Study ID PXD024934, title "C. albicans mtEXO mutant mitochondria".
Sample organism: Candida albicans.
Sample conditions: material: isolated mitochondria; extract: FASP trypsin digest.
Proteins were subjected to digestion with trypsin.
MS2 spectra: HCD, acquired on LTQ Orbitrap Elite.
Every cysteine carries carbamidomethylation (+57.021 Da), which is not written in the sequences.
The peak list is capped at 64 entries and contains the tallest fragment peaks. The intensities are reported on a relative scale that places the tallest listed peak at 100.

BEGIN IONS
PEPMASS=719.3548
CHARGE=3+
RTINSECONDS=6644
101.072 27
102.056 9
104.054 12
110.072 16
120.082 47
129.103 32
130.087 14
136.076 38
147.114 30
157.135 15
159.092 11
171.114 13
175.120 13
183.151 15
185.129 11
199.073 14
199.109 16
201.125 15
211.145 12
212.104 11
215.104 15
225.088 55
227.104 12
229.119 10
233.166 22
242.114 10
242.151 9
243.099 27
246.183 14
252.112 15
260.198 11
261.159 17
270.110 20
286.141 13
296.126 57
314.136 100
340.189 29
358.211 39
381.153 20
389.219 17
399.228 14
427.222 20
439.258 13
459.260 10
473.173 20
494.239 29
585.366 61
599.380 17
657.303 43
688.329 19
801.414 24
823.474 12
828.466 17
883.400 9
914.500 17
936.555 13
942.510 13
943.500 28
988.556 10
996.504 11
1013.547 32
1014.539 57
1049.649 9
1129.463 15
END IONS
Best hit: NHELYPEMDIILNDTPNK (near certain)
Elemental formula: C94H146N24O32S
Calculated monoisotopic mass: 2155.0256 Da
Error: +7.9 ppm
Matched intensity: 42%
Backbone bonds with an ion: 13 of 17
Protein's organism: Candida albicans
Residues the ladder does not order: N1-H2, P6-E7, M8-D9, N13-D14
Peak annotations:
102.056 E immonium
104.054 M immonium
110.072 H immonium
129.103 y1-H2O
130.087 y1-NH3
136.076 Y immonium
147.114 y1
252.112 b2
261.159 y2
296.126 int(DTP-H2O)
314.136 int(DTP)
358.211 y3
381.153 b3
459.260 y4
473.173 int(PEMD)
494.239 b4
657.303 b5
688.329 y6
801.414 y7
883.400 b7
914.500 y8
1129.463 b9
Further peaks fit a co-eluting peptide: FLQLLSHPIELK [z=2] - y2 260.198, b3 389.219, y5 599.380, y7 823.474, y8 936.555, y9 1049.649